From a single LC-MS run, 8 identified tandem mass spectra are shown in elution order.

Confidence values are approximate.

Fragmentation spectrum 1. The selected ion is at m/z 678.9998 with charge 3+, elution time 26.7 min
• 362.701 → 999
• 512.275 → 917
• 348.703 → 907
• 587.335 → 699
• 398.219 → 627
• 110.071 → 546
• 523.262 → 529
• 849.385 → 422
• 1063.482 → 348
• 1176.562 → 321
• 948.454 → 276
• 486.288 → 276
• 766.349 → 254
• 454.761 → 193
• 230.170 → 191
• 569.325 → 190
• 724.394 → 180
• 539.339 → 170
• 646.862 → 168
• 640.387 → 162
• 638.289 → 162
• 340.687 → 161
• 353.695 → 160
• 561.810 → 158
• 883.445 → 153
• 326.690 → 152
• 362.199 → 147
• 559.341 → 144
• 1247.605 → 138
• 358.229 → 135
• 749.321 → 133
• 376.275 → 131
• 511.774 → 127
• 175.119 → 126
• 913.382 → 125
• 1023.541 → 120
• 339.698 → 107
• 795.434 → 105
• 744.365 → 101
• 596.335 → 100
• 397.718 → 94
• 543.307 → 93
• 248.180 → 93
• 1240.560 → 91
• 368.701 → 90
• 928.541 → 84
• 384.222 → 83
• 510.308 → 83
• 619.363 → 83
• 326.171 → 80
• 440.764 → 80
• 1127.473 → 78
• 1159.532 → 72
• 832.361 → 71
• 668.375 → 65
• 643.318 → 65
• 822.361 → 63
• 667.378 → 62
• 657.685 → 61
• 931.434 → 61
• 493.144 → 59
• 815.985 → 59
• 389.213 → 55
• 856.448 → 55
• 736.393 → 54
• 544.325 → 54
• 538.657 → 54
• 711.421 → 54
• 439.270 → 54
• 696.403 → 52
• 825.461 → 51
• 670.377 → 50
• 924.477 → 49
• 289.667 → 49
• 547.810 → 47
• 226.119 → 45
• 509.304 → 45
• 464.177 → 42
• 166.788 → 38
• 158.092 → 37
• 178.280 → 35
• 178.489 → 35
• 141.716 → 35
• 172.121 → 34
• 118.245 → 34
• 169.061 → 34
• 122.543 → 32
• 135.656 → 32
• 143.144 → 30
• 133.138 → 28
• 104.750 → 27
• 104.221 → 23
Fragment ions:
362.701	b4++
512.275	b7++
587.335	b3
398.219	b5++
110.071	Imm-H
523.262	y4
849.385	y7-CH4SO
1063.482	y9-CH4SO
1176.562	y10-CH4SO
948.454	y8-CH4SO
486.288	b2
766.349	y6
454.761	b6++
230.170	tag ion
569.325	b3-H2O
724.394	b4
638.289	y5
353.695	b4-H2O++
561.810	b8++
559.341	a3
1247.605	y11-CH4SO
358.229	b1
749.321	y6-NH3
175.119	y1
913.382	y7
1023.541	b7
795.434	b5
1240.560	y10
1127.473	y9
389.213	b5-H2O++
696.403	a4
464.177	int(DSFN)
158.092	y1-NH3
Peptide call: (+229.16)-QQTHALDVM(+15.99)QDSFNR [99%]
Molecular formula: C82[13C]4H136N25[15N]O29S; Residues the ladder does not order: S12-N14

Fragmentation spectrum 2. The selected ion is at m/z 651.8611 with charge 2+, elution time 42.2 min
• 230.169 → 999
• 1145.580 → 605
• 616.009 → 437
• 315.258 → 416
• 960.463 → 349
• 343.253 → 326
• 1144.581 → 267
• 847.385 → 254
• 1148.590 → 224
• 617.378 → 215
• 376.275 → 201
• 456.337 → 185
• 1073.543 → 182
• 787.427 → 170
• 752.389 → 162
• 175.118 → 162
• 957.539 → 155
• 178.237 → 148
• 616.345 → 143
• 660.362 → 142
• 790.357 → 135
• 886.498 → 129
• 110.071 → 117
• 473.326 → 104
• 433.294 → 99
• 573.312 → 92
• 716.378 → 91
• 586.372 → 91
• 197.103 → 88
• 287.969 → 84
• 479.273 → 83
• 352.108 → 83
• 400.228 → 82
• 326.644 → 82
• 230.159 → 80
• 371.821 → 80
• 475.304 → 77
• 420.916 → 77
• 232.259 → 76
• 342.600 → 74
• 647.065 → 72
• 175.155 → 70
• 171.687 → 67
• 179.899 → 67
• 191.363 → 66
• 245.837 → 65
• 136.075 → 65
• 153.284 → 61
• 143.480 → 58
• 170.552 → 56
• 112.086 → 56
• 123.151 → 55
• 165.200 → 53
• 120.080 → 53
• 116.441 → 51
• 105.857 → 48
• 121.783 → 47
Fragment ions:
230.169	tag ion
315.258	a1
960.463	y11
343.253	b1
847.385	y10
456.337	b2
787.427	b6
175.118	y1
957.539	b8
790.357	y9
886.498	b7
573.312	y7
112.086	Imm-R-NH3
Peptide call: (+229.16)-LLGGC(+57.02)GVAGGGR [99%]
Molecular formula: C51[13C]4H96N17[15N]O16S; Residues the ladder does not order: G4-C5

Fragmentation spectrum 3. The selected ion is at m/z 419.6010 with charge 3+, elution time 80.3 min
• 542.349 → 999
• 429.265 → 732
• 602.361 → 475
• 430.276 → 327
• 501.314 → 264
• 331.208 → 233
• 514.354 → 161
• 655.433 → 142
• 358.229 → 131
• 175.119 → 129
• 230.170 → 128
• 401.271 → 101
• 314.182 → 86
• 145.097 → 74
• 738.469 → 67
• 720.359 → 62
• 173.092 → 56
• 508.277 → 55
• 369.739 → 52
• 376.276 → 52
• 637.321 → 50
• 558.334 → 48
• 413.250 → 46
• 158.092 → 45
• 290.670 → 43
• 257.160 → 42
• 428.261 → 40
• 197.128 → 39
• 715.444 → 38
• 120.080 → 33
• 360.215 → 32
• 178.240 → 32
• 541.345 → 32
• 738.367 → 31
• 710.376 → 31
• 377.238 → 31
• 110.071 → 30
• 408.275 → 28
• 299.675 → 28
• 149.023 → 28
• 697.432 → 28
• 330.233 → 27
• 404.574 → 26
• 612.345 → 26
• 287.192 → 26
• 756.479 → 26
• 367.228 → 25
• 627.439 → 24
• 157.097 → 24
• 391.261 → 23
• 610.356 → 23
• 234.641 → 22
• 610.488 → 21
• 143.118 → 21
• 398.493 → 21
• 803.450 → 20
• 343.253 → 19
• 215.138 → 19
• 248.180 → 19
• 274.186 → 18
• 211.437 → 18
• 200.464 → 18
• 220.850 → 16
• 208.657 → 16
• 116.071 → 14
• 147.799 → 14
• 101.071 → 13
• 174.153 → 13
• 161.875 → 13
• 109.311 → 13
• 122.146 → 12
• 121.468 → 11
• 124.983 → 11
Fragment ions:
542.349	b4
429.265	b3
602.361	y6
430.276	y4
501.314	y5
331.208	y3
514.354	a4
655.433	b5
358.229	b2
175.119	y1
230.170	tag ion
401.271	a3
314.182	y3-NH3
145.097	int(TA-CO)
738.469	b6-H2O
173.092	int(TA)
413.250	y4-NH3
158.092	y1-NH3
257.160	y2-NH3
197.128	int(IT-H2O)
715.444	y7
697.432	y7-H2O
330.233	a2
287.192	b1
756.479	b6
627.439	a5
157.097	int(VG)
215.138	int(IT)
274.186	y2
Peptide call: (+229.16)-GAALITAVGVR [99%]
Molecular formula: C53[13C]4H102N15[15N]O15; Residues the ladder does not order: none

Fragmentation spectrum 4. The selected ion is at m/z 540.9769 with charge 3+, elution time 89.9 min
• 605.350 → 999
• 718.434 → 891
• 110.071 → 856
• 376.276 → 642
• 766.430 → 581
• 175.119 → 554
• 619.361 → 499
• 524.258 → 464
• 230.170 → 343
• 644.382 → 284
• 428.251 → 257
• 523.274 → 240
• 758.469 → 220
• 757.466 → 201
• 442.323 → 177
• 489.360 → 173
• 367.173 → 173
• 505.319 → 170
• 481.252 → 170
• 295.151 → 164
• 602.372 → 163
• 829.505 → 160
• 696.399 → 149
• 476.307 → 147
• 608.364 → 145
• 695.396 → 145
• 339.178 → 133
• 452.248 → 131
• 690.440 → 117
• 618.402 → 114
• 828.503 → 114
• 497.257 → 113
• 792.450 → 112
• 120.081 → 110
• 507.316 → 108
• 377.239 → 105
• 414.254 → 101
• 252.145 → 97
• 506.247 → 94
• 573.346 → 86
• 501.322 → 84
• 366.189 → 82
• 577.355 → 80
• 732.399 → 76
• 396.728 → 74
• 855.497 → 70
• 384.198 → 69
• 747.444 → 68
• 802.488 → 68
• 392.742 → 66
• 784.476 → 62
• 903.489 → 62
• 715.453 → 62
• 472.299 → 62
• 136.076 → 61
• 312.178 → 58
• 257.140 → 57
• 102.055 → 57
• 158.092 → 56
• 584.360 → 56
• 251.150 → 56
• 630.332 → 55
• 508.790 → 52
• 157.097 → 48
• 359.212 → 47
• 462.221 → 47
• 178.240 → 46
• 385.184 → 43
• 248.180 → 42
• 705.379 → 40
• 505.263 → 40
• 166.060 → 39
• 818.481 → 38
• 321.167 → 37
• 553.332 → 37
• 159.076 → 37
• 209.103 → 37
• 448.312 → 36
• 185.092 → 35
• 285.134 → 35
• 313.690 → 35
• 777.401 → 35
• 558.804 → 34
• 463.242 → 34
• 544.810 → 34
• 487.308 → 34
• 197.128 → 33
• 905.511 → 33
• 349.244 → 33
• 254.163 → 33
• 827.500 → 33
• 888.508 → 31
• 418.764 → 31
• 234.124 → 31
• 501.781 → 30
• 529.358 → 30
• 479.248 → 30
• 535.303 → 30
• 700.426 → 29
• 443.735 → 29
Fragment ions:
605.350	b3
718.434	b4
110.071	Imm-H
376.276	y1
766.430	y4
619.361	y3
230.170	tag ion
428.251	b5++
505.319	y2
476.307	b2
452.248	y5++
690.440	a4
120.081	Imm-F
377.239	b1
577.355	a3
855.497	b5
903.489	y5
257.140	int(HF-CO)
102.055	Imm-E
251.150	int(IH)
508.790	y6++
448.312	a2
285.134	int(HF)
558.804	b7++
487.308	y2-H2O
349.244	a1
827.500	a5
501.781	b6++
535.303	precursor-NH3+++
700.426	b4-H2O
443.735	y5-NH3++
Peptide call: (+229.16)-FVEIHFNEK(+229.16) [99%]
Molecular formula: C71[13C]8H119N15[15N]2O19; Residues the ladder does not order: none

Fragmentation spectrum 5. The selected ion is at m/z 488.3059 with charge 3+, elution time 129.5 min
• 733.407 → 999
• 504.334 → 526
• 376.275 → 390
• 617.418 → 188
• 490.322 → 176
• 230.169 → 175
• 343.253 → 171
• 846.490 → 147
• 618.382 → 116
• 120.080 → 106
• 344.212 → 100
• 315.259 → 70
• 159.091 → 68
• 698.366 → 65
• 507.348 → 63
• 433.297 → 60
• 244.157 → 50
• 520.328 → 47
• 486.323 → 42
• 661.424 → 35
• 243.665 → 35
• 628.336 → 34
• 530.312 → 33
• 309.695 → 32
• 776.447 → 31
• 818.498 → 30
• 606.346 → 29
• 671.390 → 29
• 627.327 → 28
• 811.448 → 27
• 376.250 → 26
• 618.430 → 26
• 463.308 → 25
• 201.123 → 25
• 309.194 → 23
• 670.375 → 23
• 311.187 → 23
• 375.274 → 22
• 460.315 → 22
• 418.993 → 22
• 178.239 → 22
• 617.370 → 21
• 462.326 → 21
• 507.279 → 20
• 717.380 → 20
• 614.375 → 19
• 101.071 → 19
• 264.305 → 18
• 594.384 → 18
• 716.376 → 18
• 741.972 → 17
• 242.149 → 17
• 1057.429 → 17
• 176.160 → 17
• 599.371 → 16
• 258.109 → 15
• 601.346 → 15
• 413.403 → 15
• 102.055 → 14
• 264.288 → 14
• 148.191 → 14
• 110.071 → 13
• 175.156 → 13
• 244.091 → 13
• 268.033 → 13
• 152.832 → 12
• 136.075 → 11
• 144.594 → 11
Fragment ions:
733.407	b4
504.334	y2
376.275	y1
617.418	y3
490.322	b2
230.169	tag ion
343.253	b1
846.490	b5
618.382	b3
120.080	Imm-F
315.259	a1
244.157	y2-NH3++
486.323	y2-H2O
818.498	a5
462.326	a2
101.071	Imm-Q
716.376	b4-NH3
242.149	int(IQ)
244.091	int(QD)
Peptide call: (+229.16)-IFQDIIQK(+229.16) [99%]
Molecular formula: C63[13C]8H117N13[15N]2O17; Residues the ladder does not order: none

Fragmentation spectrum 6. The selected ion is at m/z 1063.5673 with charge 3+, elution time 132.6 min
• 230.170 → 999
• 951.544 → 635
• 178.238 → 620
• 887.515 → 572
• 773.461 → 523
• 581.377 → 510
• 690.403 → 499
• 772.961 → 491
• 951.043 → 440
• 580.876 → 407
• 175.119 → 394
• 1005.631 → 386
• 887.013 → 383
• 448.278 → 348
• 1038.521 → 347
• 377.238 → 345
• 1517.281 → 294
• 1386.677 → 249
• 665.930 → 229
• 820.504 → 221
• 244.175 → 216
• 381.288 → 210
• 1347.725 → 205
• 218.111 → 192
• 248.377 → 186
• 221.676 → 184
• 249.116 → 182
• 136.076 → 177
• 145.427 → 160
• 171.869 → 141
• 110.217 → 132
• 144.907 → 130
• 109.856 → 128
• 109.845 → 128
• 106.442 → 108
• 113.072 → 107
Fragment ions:
230.170	tag ion
951.544	b13++ iso1
887.515	b12++ iso1
773.461	b10++ iso1
581.377	b6++ iso1
690.403	b4
772.961	b10++
951.043	b13++
580.876	b6++
175.119	y1
887.013	b12++
448.278	b2
1038.521	y9
377.238	b1
136.076	Imm-Y
Peptide call: (+229.16)-FALELK(+229.16)PTGEVEQYSASATYELQR [90%]
Molecular formula: C138[13C]8H228N32[15N]2O45; Residues the ladder does not order: L3-E4, L5-K6, P7-E10, V11-E12, Y14-S15, A16-Q23

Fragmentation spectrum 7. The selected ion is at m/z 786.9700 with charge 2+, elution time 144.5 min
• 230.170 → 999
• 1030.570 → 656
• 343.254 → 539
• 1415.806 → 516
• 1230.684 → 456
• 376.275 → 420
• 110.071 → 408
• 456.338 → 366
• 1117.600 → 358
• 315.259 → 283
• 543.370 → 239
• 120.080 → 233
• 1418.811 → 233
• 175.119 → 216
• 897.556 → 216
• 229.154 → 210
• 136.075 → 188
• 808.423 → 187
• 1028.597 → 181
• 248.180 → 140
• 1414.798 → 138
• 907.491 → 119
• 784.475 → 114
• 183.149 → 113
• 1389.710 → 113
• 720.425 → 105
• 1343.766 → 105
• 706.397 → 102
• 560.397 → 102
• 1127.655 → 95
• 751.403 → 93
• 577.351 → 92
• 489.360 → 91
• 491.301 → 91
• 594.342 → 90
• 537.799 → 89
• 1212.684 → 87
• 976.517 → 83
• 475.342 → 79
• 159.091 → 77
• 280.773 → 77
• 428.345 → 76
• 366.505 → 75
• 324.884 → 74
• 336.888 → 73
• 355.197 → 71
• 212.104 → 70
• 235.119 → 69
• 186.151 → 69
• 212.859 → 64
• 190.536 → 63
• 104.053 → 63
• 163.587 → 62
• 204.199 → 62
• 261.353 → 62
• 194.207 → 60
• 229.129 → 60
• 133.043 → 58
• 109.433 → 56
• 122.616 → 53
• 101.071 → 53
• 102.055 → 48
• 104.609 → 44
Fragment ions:
230.170	tag ion
1030.570	y10
343.254	b1
1230.684	y12
456.338	b2
1117.600	y11
315.259	a1
543.370	b3
175.119	y1
897.556	b7
1028.597	b8
784.475	b6
1212.684	y12-H2O
428.345	a2
355.197	int(LSPG)
104.053	Imm-M
229.129	y2-NH3
Peptide call: (+229.16)-LLSPGSLMVLSAR [99%]
Molecular formula: C67[13C]4H126N17[15N]O19S; Residues the ladder does not order: P4-S6, V9-A12

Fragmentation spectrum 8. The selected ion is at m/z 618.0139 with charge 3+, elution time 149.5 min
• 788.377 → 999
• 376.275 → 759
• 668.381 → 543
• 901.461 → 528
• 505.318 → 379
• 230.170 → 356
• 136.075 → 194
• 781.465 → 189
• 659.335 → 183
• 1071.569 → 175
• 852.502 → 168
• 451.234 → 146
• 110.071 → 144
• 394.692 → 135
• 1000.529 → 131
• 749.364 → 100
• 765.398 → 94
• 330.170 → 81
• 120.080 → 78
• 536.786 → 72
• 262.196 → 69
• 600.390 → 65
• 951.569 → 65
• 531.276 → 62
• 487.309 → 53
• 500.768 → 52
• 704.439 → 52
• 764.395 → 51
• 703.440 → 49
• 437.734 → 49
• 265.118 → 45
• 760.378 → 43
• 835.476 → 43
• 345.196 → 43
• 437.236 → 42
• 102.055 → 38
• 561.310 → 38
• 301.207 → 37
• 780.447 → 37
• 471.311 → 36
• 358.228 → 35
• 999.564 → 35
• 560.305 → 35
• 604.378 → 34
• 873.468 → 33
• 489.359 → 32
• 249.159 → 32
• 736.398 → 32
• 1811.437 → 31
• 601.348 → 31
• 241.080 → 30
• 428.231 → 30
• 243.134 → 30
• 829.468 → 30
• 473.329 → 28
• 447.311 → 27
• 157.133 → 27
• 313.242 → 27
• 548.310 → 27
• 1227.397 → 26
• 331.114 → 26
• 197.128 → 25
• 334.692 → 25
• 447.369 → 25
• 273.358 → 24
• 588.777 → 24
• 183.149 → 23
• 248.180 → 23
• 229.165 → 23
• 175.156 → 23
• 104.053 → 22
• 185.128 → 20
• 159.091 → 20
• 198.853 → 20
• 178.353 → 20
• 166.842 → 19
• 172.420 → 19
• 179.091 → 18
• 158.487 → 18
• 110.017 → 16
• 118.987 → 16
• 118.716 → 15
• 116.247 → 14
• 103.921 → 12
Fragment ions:
788.377	b4
376.275	y1
668.381	y3
901.461	b5
505.318	y2
230.170	tag ion
136.075	Imm-Y
781.465	y4
659.335	b3
1071.569	b7
852.502	y5
1000.529	b6
951.569	y6
531.276	b2
487.309	y2-H2O
760.378	a4
835.476	y5-NH3
345.196	b1
102.055	Imm-E
873.468	a5
243.134	int(EI)
157.133	int(AL-CO)
334.692	y3++
185.128	int(AL)
159.091	Imm-W
Peptide call: (+229.16)-DWQEIVALYEK(+229.16) [99%]
Molecular formula: C81[13C]8H136N16[15N]2O24; Residues the ladder does not order: none

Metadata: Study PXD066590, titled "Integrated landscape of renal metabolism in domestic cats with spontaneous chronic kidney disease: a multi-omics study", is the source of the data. The material is from Felis catus. Experimental condition: material: kidney medulla. The digest was prepared with trypsin. The data come from Orbitrap Fusion Lumos.